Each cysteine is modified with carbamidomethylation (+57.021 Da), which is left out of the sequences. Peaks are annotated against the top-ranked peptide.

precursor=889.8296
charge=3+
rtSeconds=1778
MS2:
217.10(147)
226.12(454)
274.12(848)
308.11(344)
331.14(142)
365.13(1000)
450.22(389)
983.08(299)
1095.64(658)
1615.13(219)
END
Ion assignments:
226.12	internal PQ
308.11	b2
331.14	internal CGL
365.13	b3
983.08	y18 2+
1095.64	y20 2+
Rank 1: FCGLPQPETVGQLGTVLRNLKLAR
Estimated confidence: 0.60
Also possible: other (confidence 0.40)

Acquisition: The sample was sourced from Homo sapiens. Sample conditions: material: neutrophil extracellular trap proteins (nuclease-released); treatment: PMA (phorbol 12-myristate 13-acetate); dose: 50 nM; time: 4 h stimulation; medium: RPMI 1640 with 2% human AB serum. Enzymatic digestion was performed using trypsin. Data acquired on Q Exactive.